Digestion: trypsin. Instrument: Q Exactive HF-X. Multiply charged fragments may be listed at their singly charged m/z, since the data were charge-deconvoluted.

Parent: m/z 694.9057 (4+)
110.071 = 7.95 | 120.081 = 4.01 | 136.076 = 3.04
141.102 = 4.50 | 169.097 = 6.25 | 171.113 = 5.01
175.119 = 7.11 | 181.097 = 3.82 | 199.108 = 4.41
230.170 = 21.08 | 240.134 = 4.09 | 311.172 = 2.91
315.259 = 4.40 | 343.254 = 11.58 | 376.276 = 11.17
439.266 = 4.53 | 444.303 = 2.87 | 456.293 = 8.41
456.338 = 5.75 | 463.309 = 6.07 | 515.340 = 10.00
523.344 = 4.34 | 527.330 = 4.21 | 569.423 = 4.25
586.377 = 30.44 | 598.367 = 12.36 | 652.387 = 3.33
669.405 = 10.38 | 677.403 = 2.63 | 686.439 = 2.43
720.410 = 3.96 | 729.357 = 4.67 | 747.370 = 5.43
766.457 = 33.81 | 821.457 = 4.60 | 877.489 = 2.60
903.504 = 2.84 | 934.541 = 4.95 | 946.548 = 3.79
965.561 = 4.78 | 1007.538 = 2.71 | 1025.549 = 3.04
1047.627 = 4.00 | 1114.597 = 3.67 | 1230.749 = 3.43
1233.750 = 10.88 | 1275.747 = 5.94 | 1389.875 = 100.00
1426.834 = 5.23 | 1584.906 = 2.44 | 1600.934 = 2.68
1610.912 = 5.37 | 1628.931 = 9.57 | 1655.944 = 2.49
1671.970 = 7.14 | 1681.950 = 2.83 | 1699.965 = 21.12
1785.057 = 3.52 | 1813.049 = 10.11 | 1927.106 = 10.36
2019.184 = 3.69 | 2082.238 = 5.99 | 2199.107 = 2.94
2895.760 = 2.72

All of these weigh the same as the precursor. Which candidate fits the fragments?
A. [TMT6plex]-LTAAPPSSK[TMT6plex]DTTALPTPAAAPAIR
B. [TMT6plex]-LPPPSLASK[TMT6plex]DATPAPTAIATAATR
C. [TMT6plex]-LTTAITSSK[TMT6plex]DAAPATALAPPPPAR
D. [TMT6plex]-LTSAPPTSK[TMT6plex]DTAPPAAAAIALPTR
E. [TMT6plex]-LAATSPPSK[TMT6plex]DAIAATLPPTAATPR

A
Matches (b and y ions) = 14 for A, 2 for B, 3 for C, 4 for D and 4 for E.

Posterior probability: 0.99
Ions assigned: [(175.119, "y1"), (456.293, "y4"), (527.330, "y5"), (598.367, "y6"), (669.405, "y7"), (766.457, "y8"), (343.254, "b1"), (444.303, "b2"), (515.340, "b3"), (586.377, "b4"), (1426.834, "b10"), (1628.931, "b12"), (1699.965, "b13"), (1813.049, "b14"), (439.266, "y4-NH3"), (946.548, "y10-H2O"), (1610.912, "b12-H2O"), (1681.950, "b13-H2O"), (315.259, "a1"), (1600.934, "a12"), (1671.970, "a13"), (1785.057, "a14"), (240.134, "int(AAP)"), (311.172, "int(PAAA)"), (230.170, "tag ion")]